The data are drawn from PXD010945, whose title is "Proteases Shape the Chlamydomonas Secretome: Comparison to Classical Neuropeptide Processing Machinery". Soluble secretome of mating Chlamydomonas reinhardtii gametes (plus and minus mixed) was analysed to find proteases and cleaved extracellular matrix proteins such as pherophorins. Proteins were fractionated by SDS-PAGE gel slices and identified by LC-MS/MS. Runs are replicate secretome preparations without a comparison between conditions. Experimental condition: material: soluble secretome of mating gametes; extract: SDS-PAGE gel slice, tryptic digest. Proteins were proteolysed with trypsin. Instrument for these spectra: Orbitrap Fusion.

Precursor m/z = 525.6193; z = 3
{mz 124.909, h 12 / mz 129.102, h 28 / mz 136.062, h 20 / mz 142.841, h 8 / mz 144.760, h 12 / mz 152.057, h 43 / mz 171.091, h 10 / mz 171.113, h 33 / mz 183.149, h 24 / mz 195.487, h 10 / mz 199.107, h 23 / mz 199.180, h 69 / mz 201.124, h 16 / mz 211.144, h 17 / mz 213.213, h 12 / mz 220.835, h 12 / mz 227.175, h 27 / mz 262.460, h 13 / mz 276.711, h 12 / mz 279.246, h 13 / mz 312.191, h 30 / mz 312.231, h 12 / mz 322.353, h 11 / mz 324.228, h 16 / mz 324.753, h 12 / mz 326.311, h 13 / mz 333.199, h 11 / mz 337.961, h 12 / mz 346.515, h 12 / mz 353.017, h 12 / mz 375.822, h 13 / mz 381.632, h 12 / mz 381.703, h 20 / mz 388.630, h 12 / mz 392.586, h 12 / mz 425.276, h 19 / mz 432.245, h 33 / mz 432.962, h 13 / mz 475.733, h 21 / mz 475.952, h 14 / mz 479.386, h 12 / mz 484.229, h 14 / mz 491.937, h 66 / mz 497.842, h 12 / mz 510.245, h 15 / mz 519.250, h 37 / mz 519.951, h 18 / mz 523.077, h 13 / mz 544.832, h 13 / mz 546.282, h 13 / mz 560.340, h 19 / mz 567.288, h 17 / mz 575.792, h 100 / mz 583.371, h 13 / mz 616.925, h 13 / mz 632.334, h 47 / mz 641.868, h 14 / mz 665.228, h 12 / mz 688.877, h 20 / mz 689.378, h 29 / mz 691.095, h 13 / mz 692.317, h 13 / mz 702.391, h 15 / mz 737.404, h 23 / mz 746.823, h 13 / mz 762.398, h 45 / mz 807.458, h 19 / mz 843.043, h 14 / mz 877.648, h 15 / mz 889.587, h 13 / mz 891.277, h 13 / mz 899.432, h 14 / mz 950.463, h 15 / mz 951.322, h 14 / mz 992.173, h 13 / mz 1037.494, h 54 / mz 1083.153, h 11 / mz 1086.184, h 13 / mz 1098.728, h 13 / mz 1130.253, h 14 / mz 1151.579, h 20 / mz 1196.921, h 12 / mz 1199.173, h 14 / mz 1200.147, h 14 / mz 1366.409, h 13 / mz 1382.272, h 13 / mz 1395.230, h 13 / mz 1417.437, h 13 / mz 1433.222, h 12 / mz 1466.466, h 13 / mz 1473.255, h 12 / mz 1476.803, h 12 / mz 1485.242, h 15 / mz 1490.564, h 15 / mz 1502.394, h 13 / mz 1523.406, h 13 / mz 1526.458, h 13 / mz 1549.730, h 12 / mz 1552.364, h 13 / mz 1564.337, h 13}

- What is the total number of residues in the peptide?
  Length: 15 residues.

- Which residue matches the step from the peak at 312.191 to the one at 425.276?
  Spacing 113.085 -> leucine or isoleucine (L/I), residue mass 113.084.

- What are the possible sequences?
  * TPLIISGMSDKPSTK	99%

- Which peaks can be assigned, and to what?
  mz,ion
129.10,y1-H2O
171.11,a2
199.11,b2
312.19,b3
324.23,int(PLI)
381.70,y7 2+
425.28,b4
432.25,y4
475.73,y9 2+
491.94,y14 3+
510.25,y10-H2O 2+
519.25,y10 2+
560.34,y5
575.79,y11 2+
632.33,y12 2+
688.88,y13 2+
689.38,y13 2+ isotope
737.40,y14 2+
762.40,y7
950.46,y9
1037.49,y10